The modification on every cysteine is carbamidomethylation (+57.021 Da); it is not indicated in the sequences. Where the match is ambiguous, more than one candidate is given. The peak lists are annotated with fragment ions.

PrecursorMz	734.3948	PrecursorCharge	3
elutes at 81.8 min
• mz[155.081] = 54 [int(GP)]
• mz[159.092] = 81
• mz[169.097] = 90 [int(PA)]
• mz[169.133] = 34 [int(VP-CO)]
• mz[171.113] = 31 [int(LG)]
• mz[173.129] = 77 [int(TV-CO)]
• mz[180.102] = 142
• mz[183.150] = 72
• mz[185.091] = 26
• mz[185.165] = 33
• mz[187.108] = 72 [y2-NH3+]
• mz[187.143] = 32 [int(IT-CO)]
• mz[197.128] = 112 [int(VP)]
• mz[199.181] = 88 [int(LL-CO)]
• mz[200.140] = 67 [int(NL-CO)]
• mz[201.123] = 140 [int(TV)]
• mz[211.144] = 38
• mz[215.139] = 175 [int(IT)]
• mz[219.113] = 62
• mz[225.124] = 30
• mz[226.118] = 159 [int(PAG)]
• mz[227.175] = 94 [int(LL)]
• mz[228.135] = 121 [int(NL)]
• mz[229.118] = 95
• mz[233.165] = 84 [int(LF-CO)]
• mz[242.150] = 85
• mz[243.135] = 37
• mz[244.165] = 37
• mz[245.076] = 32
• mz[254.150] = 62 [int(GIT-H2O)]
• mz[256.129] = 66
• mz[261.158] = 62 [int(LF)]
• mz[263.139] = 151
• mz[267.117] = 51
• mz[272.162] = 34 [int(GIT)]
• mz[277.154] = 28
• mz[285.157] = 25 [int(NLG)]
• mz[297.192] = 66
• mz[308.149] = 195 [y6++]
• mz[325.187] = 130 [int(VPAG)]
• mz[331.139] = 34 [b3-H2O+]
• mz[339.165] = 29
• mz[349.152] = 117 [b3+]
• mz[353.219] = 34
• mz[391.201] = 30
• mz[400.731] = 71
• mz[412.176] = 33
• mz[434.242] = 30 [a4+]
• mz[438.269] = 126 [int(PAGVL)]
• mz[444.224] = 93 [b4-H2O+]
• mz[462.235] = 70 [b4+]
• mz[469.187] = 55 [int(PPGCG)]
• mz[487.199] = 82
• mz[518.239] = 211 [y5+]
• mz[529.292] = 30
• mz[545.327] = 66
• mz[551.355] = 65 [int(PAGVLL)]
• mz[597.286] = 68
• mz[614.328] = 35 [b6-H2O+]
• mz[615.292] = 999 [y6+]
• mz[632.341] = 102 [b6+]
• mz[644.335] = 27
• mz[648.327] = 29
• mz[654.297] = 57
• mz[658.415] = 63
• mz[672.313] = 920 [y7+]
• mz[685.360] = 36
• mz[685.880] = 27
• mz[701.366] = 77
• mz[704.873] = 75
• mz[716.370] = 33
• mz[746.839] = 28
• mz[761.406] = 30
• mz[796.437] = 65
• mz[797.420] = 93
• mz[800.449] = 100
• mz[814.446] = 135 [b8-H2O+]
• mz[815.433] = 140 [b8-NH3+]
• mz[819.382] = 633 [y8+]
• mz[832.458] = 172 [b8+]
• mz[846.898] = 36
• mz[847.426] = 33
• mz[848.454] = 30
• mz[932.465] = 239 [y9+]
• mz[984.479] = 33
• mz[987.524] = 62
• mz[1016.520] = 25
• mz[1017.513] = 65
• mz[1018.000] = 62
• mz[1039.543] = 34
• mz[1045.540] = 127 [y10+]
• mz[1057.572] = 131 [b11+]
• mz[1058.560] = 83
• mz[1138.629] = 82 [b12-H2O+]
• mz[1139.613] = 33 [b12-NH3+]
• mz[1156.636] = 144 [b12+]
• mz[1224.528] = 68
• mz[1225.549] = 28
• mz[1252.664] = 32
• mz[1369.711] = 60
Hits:
#1 FSNLGITVPAGVLLFGPPGCGK | almost certain, 99%
Chemical formula: C102H161N25O27S
Error: -4.0 ppm
Backbone bonds with an ion: 11 of 21
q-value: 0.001
Organism: Psylliodes chrysocephalus
Neutral mass: 2200.163 Da
Stretches of unproven order: F1-N3, G5-I6, T7-V8, P9-G11, P18-K22

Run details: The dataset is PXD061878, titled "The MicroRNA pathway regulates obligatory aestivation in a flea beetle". The analysed material came from Psylliodes chrysocephalus. Experimental condition: material: whole body, adult females (pool of 4). The proteins had been digested by trypsin. MS2 spectra: HCD, acquired on Q Exactive.